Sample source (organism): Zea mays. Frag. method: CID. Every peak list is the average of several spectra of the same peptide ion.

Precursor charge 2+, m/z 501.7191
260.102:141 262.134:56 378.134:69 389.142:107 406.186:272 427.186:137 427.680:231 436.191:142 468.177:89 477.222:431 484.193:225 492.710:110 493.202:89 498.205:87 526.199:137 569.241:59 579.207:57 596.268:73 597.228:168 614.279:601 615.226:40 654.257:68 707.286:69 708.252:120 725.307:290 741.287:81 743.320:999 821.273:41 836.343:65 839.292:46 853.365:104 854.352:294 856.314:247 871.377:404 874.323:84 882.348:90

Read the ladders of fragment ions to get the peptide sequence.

Precursor: m/z 501.7191; charge: 2+; neutral mass: 1001.424 Da.

y series | from C-terminus | start H2O + H+ (19.018):
y2 262.134: +243.116 = a gap that fits D + K, or G + W, or R + S (order open)
y4 406.186: +144.052 = a gap that fits G + S (order open)
y5 477.222: +71.036 = A
y6 614.279: +137.057 = H
y7 743.320: +129.041 = E
y8 871.377: +128.057 = Q
What remains between the final y ion and the whole peptide (MH+)? 131.05 = M

b series, read from the N-terminus, starting from a proton (1.007):
b2 260.102: +259.095 = a gap that fits C + R, or M + Q (order open)
b3 389.142: +129.040 = E
b4 526.199: +137.057 = H
b? 654.257: +128.058 = a gap that fits Q, or A + G (order open)
b? 741.287: +87.030 = S
b? 856.314: +115.027 = D
What remains between the final b ion and the whole peptide (MH+, less water)? 128.11 = K

Given the precursor mass, the b ion at 654.257 and the y ion at 406.186 break bonds that are 57.00 apart: G

Record: peptide MQEHAGSDK, matched; mass 1001.424 Da, calculated.

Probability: 99%
Assigned peaks: [(260.102, "b2"), (262.134, "y2"), (389.142, "b3"), (406.186, "y4"), (427.186, "y8-H2O 2+"), (427.680, "y8-NH3 2+"), (436.191, "y8 2+"), (477.222, "y5"), (492.710, "prec-H2O 2+"), (493.202, "prec-NH3 2+"), (498.205, "a4"), (526.199, "b4"), (596.268, "y6-H2O"), (614.279, "y6"), (654.257, "b6"), (725.307, "y7-H2O"), (741.287, "b7"), (743.320, "y7"), (839.292, "b8-NH3"), (853.365, "y8-H2O"), (854.352, "y8-NH3"), (856.314, "b8"), (871.377, "y8")]